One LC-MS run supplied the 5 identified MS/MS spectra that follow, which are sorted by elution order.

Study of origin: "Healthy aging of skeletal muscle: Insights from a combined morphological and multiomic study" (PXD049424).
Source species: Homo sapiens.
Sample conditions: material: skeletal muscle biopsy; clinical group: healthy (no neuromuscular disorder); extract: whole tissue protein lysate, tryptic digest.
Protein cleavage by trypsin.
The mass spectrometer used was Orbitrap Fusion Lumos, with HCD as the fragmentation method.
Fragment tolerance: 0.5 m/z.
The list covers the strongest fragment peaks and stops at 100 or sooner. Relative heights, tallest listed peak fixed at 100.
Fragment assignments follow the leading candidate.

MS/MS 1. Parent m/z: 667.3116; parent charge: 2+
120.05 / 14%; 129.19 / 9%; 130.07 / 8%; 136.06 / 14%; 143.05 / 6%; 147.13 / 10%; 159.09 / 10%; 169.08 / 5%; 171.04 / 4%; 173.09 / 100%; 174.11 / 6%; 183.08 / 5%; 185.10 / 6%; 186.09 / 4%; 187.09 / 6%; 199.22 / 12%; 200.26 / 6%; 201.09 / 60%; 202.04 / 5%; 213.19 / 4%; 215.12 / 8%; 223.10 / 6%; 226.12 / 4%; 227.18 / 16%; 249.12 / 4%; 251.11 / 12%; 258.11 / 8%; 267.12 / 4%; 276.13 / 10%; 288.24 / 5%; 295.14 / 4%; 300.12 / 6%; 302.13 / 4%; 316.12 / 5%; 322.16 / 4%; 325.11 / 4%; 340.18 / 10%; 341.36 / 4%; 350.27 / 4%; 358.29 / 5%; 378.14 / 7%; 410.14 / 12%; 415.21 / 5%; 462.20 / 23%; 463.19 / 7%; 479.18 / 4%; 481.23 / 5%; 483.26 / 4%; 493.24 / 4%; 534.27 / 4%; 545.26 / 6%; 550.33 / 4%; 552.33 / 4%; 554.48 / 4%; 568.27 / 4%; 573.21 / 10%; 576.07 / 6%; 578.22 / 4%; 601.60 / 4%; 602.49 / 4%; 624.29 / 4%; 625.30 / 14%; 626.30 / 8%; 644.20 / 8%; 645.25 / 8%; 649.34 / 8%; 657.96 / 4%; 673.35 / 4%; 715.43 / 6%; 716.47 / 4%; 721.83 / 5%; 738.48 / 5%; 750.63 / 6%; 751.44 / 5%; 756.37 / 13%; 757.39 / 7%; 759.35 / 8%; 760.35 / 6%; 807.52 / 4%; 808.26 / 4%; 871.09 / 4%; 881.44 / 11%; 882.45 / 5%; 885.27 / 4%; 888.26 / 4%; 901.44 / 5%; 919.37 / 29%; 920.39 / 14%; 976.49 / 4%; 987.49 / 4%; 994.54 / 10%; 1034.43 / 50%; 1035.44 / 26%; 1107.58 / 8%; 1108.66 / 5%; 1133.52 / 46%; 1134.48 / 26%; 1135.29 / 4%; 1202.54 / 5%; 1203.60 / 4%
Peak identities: 147.13 is y1 +K; 276.13 is y2 +E; 462.20 is y3 +W; 625.30 is y4 +Y; 756.37 is y5 +M; 919.37 is y6 +Y; 1034.43 is y7 +D; 1133.52 is y8 +V; 201.09 is b2 +SL; 300.12 is b3 +V; 415.21 is b4 +D; 578.22 is b5 +Y; 129.19 is y1-18; 258.11 is y2-18; 901.44 is y6-18; 183.08 is b2-18; 173.09 is a2; 550.33 is a5; 136.06 is imm. Y; 159.09 is imm. W; 463.19 is y3 M+1; 757.39 is y5 M+1; 920.39 is y6 M+1; 1035.44 is y7 M+1; 1134.48 is y8 M+1
Interpretation: SLVDYMYWEK
ID confidence: very strong
Molecular formula: C63H88N12O18S
Calculated mass: 1332.6060 Da
Intensity explained: 53%
Cleavages seen: 8 of 9
Measured neutral mass: 1332.609 Da

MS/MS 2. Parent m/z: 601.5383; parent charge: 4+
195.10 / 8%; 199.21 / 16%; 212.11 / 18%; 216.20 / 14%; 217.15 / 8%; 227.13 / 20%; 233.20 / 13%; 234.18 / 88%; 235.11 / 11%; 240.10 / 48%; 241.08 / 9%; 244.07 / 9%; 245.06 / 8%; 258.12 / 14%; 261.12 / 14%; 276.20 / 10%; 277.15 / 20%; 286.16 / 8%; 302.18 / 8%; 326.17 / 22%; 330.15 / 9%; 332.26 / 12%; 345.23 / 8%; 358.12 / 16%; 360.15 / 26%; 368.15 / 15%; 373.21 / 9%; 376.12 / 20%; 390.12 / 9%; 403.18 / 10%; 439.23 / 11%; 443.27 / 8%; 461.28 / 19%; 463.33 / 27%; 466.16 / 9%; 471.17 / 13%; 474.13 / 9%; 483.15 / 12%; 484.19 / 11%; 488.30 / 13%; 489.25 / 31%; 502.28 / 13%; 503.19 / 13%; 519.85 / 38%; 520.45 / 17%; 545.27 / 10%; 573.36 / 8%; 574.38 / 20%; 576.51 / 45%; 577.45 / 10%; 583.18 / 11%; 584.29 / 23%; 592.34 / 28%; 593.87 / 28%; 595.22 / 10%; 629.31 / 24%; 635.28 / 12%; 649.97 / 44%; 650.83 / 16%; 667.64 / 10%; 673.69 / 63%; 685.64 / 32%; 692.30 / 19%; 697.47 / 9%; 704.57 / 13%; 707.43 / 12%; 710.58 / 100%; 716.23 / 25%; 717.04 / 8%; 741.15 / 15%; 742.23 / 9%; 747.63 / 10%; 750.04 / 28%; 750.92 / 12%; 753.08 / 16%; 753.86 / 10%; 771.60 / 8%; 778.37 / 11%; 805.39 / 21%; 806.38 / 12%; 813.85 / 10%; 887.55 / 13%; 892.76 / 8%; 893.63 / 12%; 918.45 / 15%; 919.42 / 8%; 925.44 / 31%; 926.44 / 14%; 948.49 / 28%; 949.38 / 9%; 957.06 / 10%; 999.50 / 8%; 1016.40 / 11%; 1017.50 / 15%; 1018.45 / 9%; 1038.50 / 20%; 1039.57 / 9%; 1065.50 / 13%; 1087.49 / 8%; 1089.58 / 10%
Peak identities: 234.18 is y2 +SK; 778.37 is y7; 925.44 is y8 +F; 1038.50 is y9 +L; 519.85 is y9^2; 576.51 is y10^2 +L; 649.97 is y11^2 +F; 685.64 is y12^2 +A; 750.04 is y13^2 +E; 673.69 is y17^3; 258.12 is b2 +EQ; 999.50 is b16^2; 489.25 is y5-18; 240.10 is b2-18; 368.15 is b3-18; 483.15 is b4-18; 1016.40 is b8-18; 1087.49 is b9-18; 813.85 is y14^2 or b13^2; 926.44 is y8 M+1; 1039.57 is y9 M+1
Interpretation: EQQDEFKEAFLLFDRTGDSK
ID confidence: strong
Molecular formula: C106H159N27O37
Calculated mass: 2402.1390 Da
Intensity explained: 33%
Cleavages seen: 11 of 19
Measured neutral mass: 2402.124 Da

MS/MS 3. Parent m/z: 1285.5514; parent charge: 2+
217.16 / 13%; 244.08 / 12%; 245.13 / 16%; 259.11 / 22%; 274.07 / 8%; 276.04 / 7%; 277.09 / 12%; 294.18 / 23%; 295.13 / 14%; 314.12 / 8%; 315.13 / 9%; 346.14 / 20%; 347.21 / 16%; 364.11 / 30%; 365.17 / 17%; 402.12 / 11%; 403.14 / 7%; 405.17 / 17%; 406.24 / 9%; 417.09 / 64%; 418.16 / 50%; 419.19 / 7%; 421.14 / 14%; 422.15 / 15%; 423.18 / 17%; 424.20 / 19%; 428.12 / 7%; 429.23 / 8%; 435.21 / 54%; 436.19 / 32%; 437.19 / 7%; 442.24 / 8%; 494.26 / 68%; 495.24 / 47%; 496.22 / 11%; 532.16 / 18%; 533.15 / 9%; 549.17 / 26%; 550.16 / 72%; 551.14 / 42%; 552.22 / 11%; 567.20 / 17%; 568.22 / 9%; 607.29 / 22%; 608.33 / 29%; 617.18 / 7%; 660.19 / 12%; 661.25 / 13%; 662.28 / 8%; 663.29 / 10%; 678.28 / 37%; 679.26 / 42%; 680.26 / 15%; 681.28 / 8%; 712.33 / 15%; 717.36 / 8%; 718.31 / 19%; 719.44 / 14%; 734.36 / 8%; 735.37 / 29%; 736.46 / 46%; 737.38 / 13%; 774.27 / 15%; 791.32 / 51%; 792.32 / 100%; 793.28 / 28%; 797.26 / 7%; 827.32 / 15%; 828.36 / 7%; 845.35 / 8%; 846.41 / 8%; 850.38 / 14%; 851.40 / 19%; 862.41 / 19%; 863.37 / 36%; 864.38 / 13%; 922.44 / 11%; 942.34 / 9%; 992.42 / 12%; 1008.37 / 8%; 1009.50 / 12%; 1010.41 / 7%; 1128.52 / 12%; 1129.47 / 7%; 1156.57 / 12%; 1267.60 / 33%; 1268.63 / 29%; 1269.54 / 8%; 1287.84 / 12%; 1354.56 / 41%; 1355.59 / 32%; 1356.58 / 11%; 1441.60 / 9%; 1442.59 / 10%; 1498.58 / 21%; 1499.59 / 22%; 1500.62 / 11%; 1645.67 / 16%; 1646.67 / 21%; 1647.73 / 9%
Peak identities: 549.17 is y5; 712.33 is y6 +Y; 827.32 is y7 +D; 942.34 is y8 +D; 1128.52 is y9 +W; 1354.56 is y11 +PE; 678.28 is y11^2; 1441.60 is y12 +S; 1498.58 is y13 +G; 1645.67 is y14 +F; 245.13 is b2 +MI; 797.26 is b7; 1442.59 is b13; 617.18 is b6-17; 217.16 is a2; 435.21 is a4; 828.36 is y7 M+1; 1355.59 is y11 M+1; 1499.59 is y13 M+1
Interpretation: MIMSGNYQFGSPEWDDYSDTVK
ID confidence: strong
Molecular formula: C113H160N26O39S2
Calculated mass: 2569.0777 Da
Intensity explained: 19%
Cleavages seen: 11 of 21
Measured neutral mass: 2569.088 Da

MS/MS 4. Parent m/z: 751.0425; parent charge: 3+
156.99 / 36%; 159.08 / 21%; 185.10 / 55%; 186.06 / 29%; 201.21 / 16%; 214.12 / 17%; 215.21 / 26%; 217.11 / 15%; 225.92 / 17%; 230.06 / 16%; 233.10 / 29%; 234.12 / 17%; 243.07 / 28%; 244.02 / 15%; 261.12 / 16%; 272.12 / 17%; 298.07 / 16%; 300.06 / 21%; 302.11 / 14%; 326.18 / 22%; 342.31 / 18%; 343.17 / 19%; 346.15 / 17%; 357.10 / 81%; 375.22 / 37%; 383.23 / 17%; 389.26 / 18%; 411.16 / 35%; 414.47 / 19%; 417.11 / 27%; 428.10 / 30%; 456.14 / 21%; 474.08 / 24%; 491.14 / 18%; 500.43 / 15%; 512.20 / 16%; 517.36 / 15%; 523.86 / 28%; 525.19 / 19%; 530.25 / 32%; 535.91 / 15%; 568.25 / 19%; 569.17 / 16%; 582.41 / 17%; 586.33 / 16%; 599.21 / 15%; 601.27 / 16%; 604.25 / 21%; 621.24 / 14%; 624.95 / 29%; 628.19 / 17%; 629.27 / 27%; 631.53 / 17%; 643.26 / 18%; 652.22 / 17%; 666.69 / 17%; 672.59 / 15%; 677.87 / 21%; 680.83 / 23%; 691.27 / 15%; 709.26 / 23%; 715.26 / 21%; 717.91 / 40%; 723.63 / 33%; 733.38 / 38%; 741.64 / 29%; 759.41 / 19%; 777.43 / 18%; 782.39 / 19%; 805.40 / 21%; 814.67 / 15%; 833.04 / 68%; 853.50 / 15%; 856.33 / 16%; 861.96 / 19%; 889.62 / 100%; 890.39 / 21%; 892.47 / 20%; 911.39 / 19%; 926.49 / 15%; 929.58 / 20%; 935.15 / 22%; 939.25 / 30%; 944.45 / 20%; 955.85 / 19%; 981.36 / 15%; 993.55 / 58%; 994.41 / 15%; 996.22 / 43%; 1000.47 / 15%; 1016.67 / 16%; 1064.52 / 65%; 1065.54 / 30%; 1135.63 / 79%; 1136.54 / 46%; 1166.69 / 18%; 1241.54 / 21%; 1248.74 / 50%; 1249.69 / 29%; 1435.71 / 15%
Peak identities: 517.36 is y4; 777.43 is y6 +ME; 389.26 is y6^2; 892.47 is y7 +D; 993.55 is y8 +T; 1064.52 is y9 +A; 1135.63 is y10 +A; 568.25 is y10^2; 1248.74 is y11 +L; 624.95 is y11^2; 717.91 is y12^2 +W; 782.39 is y13^2 +E; 833.04 is y14^2 +T; 889.62 is y15^2 +L; 939.25 is y16^2 +V; 996.22 is y17^2 +N; 261.12 is b2 +EM; 375.22 is b3 +N; 680.83 is b12^2; 759.41 is y6-18; 357.10 is b3-18; 233.10 is a2; 159.08 is imm. W; 994.41 is y8 M+1; 1065.54 is y9 M+1; 1136.54 is y10 M+1; 1249.69 is y11 M+1
Interpretation: EMNVLTEWLAATDMELTKR
ID confidence: very strong
Molecular formula: C97H159N25O32S2
Calculated mass: 2250.1024 Da
Intensity explained: 41%
Cleavages seen: 13 of 18
Measured neutral mass: 2250.106 Da

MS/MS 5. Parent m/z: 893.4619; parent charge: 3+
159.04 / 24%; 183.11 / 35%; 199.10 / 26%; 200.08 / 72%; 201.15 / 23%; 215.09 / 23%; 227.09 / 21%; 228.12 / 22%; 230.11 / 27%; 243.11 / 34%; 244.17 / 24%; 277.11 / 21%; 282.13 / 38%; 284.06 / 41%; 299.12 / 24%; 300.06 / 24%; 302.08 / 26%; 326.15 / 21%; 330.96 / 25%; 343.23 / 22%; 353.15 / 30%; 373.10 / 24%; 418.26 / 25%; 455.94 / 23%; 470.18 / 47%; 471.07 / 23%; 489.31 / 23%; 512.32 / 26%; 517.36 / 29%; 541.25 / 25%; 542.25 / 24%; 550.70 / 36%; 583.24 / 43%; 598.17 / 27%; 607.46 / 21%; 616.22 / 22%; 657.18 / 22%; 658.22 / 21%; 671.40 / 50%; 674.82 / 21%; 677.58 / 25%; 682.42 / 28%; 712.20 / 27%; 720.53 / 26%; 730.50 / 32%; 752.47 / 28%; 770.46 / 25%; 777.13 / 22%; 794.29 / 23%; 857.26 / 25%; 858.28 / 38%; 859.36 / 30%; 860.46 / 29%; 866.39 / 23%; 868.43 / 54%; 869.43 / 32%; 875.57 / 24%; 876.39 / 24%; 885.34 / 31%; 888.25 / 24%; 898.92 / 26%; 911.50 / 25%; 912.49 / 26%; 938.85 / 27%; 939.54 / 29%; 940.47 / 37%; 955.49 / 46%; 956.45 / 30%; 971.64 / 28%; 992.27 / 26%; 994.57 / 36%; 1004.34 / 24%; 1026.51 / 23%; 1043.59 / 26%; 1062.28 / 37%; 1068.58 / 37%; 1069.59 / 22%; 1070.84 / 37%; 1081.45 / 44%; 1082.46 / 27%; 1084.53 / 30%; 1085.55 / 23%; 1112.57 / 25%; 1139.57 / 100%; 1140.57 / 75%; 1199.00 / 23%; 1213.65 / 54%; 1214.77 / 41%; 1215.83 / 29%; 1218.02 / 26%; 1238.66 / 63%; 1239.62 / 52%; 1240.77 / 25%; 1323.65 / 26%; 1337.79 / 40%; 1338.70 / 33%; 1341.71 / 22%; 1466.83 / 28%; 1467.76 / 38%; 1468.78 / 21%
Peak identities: 284.06 is y2 +HK; 470.18 is y3 +W; 583.24 is y4 +I; 682.42 is y5 +V; 868.43 is y7 +GE; 939.54 is y8 +A; 1068.58 is y9 +E; 1139.57 is y10 +A; 1238.66 is y11 +V; 1337.79 is y12 +V; 1466.83 is y13 +E; 911.50 is y16^2 +LEL; 955.49 is y17^2 +S; 1062.28 is y19^2 +DV; 228.12 is b2 +QV; 299.12 is b3 +A; 857.26 is b9; 1341.71 is b13; 353.15 is b4-17; 1081.45 is b11-18; 1323.65 is b13-18; 200.08 is a2; 671.40 is b13^2 or b7; 770.46 is b8 or b15^2; 794.29 is y22^3 or y6-17; 159.04 is imm. W; 869.43 is y7 M+1; 1069.59 is y9 M+1; 1082.46 is b11-18 M+1; 1140.57 is y10 M+1; 1239.62 is y11 M+1; 1338.70 is y12 M+1
Interpretation: QVAAGEDVSLELEVVAEAGEVIWHK
ID confidence: very strong
Molecular formula: C119H188N30O40
Calculated mass: 2677.3599 Da
Intensity explained: 40%
Cleavages seen: 16 of 24
Measured neutral mass: 2677.364 Da